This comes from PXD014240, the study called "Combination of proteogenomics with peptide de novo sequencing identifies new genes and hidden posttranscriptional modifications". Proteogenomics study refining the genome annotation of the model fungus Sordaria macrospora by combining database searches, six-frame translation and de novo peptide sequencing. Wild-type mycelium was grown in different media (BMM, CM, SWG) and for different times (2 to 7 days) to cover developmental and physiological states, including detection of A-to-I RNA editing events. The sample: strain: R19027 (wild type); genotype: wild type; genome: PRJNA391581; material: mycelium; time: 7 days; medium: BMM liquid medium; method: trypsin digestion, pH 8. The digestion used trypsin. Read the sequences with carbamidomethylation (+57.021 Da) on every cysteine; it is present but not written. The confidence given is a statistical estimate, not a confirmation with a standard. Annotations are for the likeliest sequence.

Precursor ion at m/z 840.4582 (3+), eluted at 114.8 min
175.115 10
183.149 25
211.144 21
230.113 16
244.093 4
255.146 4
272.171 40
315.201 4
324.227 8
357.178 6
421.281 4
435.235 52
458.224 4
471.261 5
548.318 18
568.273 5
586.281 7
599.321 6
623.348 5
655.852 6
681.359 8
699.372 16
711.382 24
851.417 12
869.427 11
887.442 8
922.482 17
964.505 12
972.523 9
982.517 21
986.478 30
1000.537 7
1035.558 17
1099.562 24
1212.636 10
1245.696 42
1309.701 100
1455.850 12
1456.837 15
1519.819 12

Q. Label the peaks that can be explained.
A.
272.171 → y2 +PR
435.235 → y3 +Y
548.318 → y4 +I
711.382 → y5 +Y
986.478 → y7 +M(+15.99)Q
1099.562 → y8 +L
1212.636 → y9 +L
1309.701 → y10 +P
1519.819 → y12 +PL
230.113 → b3 +SAA
458.224 → b5 +LD
586.281 → b6 +Q
699.372 → b7 +L
887.442 → b9 +ST
1000.537 → b10 +L
255.146 → y2-17
922.482 → y7-64
1035.558 → y8-64
1245.696 → y10-64
568.273 → b6-18
681.359 → b7-18
869.427 → b9-18
982.517 → b10-18
183.149 → int LP-28
211.144 → int LP
244.093 → int DQ
324.227 → int LPL
357.178 → int LDQ
421.281 → int LPLP
471.261 → int PLLM(+15.99)
599.321 → int PLLM(+15.99)Q

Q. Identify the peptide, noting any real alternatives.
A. SAALDQLSTLPLPLLM(+15.99)QYIYPR (0.99)